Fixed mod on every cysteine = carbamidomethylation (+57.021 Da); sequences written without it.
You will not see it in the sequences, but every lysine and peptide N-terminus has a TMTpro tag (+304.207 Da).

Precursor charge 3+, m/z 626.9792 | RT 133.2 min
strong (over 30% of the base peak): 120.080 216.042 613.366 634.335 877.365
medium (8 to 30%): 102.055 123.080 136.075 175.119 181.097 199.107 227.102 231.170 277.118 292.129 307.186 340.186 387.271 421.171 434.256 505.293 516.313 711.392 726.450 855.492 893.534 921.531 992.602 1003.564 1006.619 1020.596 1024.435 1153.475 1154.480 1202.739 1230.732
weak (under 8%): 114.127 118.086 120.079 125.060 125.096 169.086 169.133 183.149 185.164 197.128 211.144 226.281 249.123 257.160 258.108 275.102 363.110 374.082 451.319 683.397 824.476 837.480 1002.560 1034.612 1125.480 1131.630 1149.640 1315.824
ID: EAEY(+79.97)FELPELVR - very high, 99%
PTMs: phosphorylation on Y4 | Molecular formula: C77[13C]7H129N16[15N]2O28P | Calculated monoisotopic mass: 1877.9137 Da | Bonds covered: 10 of 11 | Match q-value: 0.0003 | Neutral mass: 1877.916 Da
Peak labels: y1 = 175.119, y3 = 387.271, y4 = 516.313, y5 = 613.366, y5++ = 307.186, y6 = 726.450, y7 = 855.492, y8 = 1002.560, b1 = 434.256, b2 = 505.293, b3 = 634.335, b4 = 877.365, b5 = 1024.435, b6 = 1153.475, y2-NH3 = 257.160, y7-H2O = 837.480, a6 = 1125.480, int LP-CO = 183.149, int PE-CO = 199.107, int LP = 211.144, int PE = 227.102, int FE-CO = 249.123, int FE = 277.118, int ELP = 340.186, immonium E = 102.055, immonium F = 120.080, immonium Y = 136.075, immonium Y(ph) = 216.042, b6 13C = 1154.480

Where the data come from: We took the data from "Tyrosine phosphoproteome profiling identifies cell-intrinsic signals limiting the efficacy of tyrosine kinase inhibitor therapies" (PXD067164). Source organism: Homo sapiens. Conditions of this sample: material: cultured cancer cells; medium: RPMI-1640 with 10% FBS; extract: phosphotyrosine peptide immunoprecipitation then Fe-NTA enrichment. Enzyme: trypsin. Spectra were recorded on Orbitrap Exploris 480 using HCD fragmentation.